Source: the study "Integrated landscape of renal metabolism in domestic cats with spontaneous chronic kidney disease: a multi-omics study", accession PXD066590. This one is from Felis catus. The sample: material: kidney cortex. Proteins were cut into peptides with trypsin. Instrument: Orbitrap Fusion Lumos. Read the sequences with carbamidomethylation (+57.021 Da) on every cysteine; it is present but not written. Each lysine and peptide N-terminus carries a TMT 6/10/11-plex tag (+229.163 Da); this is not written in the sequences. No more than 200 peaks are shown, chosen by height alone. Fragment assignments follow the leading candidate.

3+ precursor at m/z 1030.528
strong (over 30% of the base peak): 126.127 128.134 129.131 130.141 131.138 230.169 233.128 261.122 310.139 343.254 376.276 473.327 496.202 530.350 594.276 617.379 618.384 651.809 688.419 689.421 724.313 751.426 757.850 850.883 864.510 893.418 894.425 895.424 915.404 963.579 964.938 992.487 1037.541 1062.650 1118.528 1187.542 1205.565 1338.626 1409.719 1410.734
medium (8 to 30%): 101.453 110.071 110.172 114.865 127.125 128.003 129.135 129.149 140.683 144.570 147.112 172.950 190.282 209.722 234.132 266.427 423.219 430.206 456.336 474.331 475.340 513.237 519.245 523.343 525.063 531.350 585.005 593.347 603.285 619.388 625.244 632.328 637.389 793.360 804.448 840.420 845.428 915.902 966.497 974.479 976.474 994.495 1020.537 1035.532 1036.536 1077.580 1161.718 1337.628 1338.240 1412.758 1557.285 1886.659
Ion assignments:
376.276 y1
523.343 y2
637.389 y3
751.426 y4
864.510 y5
963.579 y6
1062.650 y7
1161.718 y8
343.254 b1
593.347 b3
845.428 b5
423.219 b5++
1118.528 b8
1205.565 b9
603.285 b9++
651.809 b10++
757.850 b12++
793.360 b13++
850.883 b14++
915.404 b15++
964.938 b16++
1035.532 y17-NH3++
1187.542 b9-H2O
594.276 b9-H2O++
310.139 int. PPD
496.202 int. PPDAD
625.244 int. PPDADE
110.071 H immonium
230.169 tag ion
126.127 tag reporter
127.125 tag reporter
128.134 tag reporter
129.131 tag reporter
129.135 tag reporter
130.141 tag reporter
131.138 tag reporter
915.902 b15++ M+1
Peptide matches:
1. IYSHDGTDSPPDADEVVVVLNNFK (confidence 99%)
Modifications: only the fixed ones
Formula: C132[13C]8H215N31[15N]2O45
Calculated monoisotopic mass: 3088.5759 Da
Bond coverage: 18 of 23
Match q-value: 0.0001
Precursor neutral mass: 3088.562 Da
Order taken from the database: Y2-S3, H4-D5, G6-D8, P11-D12